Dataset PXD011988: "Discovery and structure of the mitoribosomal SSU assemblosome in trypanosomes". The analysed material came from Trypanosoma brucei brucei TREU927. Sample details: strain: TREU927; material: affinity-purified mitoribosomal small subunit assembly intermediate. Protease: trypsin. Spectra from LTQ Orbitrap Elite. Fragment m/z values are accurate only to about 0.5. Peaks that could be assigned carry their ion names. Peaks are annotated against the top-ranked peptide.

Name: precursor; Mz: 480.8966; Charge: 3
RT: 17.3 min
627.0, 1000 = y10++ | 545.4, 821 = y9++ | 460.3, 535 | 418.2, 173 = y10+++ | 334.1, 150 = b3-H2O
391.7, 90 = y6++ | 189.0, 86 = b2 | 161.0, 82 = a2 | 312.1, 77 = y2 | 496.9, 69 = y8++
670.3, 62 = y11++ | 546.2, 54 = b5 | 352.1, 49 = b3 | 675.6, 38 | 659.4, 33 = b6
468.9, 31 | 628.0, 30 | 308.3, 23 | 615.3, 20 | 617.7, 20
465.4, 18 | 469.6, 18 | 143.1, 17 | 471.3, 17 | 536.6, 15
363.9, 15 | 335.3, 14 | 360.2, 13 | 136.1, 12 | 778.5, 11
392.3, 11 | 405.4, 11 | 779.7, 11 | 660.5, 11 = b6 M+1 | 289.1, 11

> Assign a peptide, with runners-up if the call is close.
{"TSYPPLPEEDHR": "almost certain, 99%"}

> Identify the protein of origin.
Uncharacterized protein (Tb11.01.6620, Q381T7), residues 112 to 123.

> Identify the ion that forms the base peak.
m/z 627.0 represents y10++, namely the last 10 residues (YPPLPEEDHR), charge 2+.

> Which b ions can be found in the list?
b2, b3, b5 and b6.